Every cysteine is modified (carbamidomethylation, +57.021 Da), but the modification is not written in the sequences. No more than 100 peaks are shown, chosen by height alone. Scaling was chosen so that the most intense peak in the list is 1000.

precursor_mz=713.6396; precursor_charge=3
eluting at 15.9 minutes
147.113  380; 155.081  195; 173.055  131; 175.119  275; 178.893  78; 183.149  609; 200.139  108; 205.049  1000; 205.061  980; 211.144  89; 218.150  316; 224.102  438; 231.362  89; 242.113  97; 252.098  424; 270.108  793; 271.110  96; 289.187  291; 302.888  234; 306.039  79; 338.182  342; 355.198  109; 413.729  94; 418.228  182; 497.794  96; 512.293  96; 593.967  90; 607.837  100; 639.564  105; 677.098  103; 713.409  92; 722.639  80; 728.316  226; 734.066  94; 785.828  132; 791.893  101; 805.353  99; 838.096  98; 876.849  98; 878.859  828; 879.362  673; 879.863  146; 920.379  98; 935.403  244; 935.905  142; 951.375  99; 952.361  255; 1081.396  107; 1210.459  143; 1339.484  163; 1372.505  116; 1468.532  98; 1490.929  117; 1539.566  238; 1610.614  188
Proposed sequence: DGPLGEDSERYDEEEEAAK
Certainty: very high
Modifications: none
Backbone bonds with an ion: 11 of 18
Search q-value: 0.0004
Residues the ladder does not order: D1-G2, G5-E6, S8-Y11
Assigned peaks: y15++ = 878.859, b3 = 270.108, y15++ isotope = 879.362, b3-H2O = 252.098, y1 = 147.113, y2 = 218.150, y3 = 289.187, y16++ = 935.403, y12++ = 728.316, y4 = 418.228, y15++ 2nd isotope = 879.863, y16++ isotope = 935.905, y13++ = 785.828, b2 = 173.055, y2-H2O = 200.139, y7 = 805.353, y8 = 920.379, a3 = 242.113, b3 isotope = 271.110

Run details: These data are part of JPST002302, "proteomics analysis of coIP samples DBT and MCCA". The sample comes from Mus musculus. Co-immunoprecipitation proteomics from mouse hearts to examine interaction partners of BCKDH complex component DBT and of MCCA in wild type versus mitolnc-deficient mice. Specific antibody pull-downs are compared with IgG control pull-downs, with three biological replicates per group, each analysed as several runs. The enzyme used for digestion was trypsin. Note that the data were acquired on Q Exactive with HCD fragmentation.